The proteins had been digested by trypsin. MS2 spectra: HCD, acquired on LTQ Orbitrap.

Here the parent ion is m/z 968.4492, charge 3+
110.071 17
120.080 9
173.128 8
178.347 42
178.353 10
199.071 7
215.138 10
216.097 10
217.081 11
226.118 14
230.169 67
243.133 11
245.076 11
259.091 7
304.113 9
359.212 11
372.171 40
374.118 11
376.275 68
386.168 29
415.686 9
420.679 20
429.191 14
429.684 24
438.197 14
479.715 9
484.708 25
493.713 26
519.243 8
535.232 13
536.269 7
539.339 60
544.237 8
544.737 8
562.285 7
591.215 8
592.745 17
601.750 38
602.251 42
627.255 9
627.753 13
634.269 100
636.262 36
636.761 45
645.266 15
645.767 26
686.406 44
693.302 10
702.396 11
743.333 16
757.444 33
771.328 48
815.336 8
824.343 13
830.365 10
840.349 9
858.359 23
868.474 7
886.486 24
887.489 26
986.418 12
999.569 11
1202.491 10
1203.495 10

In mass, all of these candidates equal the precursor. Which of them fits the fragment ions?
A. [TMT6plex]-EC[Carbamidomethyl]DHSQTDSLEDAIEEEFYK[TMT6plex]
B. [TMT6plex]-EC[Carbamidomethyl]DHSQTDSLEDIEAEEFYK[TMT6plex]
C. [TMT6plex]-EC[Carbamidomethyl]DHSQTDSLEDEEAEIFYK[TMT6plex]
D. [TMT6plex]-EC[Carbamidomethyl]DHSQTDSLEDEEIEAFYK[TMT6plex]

D, namely [TMT6plex]-EC[Carbamidomethyl]DHSQTDSLEDEEIEAFYK[TMT6plex]. b and y ions matched in the spectrum: 16 for A, 16 for B, 17 for C and 19 for D.

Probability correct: 0.99
Fragment annotation: 110.071 -> immonium H; 120.080 -> immonium F; 199.071 -> int(TD-H2O); 215.138 -> int(LE-CO); 216.097 -> int(SQ); 217.081 -> int(TD); 230.169 -> intact tag; 243.133 -> int(LE); 245.076 -> int(ED); 259.091 -> int(EE); 304.113 -> int(TDS); 359.212 -> b1+; 374.118 -> int(EDE); 376.275 -> y1+; 386.168 -> b4++; 420.679 -> b5-H2O++; 429.684 -> b5++; 484.708 -> b6-H2O++; 493.713 -> b6++; 519.243 -> b2+; 535.232 -> b7-H2O++; 539.339 -> y2+; 544.237 -> b7++; 544.737 -> b7++ 13C; 592.745 -> b8-H2O++; 601.750 -> b8++; 602.251 -> b8++ 13C; 634.269 -> b3+; 636.262 -> b9-H2O++; 636.761 -> b9-H2O++ 13C; 645.266 -> b9++; 686.406 -> y3+; 693.302 -> b10-NH3++; 743.333 -> a4+; 757.444 -> y4+; 771.328 -> b4+; 815.336 -> b12-NH3++; 830.365 -> a5+; 840.349 -> b5-H2O+; 858.359 -> b5+; 868.474 -> y5-H2O+; 886.486 -> y5+; 887.489 -> y5+ 13C; 986.418 -> b6+; 999.569 -> y6+; 1202.491 -> b8+; 1203.495 -> b8+ 13C